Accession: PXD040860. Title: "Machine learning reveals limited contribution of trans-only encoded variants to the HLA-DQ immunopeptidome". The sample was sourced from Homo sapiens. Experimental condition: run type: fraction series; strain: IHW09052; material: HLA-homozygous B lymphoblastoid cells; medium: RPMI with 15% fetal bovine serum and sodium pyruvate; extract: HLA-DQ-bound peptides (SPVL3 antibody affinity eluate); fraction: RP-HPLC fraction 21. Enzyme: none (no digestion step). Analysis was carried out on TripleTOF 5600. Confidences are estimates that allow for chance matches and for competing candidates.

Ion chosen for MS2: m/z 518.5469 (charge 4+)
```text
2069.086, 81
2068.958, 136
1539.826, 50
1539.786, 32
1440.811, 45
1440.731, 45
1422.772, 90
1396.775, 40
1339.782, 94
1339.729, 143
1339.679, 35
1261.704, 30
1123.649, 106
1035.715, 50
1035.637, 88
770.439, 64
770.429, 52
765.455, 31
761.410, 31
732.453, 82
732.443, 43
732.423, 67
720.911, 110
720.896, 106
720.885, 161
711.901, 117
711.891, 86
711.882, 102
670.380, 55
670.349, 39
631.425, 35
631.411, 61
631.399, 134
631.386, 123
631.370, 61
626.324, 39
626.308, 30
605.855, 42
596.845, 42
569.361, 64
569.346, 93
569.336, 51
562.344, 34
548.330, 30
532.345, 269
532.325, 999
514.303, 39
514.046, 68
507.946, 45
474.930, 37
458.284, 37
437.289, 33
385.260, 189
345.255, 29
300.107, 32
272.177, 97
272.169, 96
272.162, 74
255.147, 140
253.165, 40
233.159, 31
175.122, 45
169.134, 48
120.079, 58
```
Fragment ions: 120.079 imm F, 175.122 y1, 253.165 b2-NH3, 255.147 y2-NH3, 272.169 y2, 385.260 y3, 514.046 precursor-H2O(4+), 532.325 y4, 569.346 b5, 596.845 b12-H2O(2+), 605.855 b12(2+), 631.399 y5, 670.380 b13(2+), 711.891 b14-H2O(2+), 720.896 b14(2+), 732.443 y6, 761.410 b15-H2O(2+), 770.429 b15(2+), 1123.649 b11, 1339.729 b13, 1422.772 b14-H2O, 1539.826 b15
Likeliest peptide: LRNGKPVTTGVSETVFLPR, probability 99%
Modifications: none; Formula: C92H155N27O27; Calculated monoisotopic mass: 2070.1586 Da; Protein: HLA class II histocompatibility antigen, DR alpha chain (HLA-DRA, P01903); Residues: 147-165; Neutral mass: 2070.158 Da; Residues the ladder does not order: L1-K5, P6-V11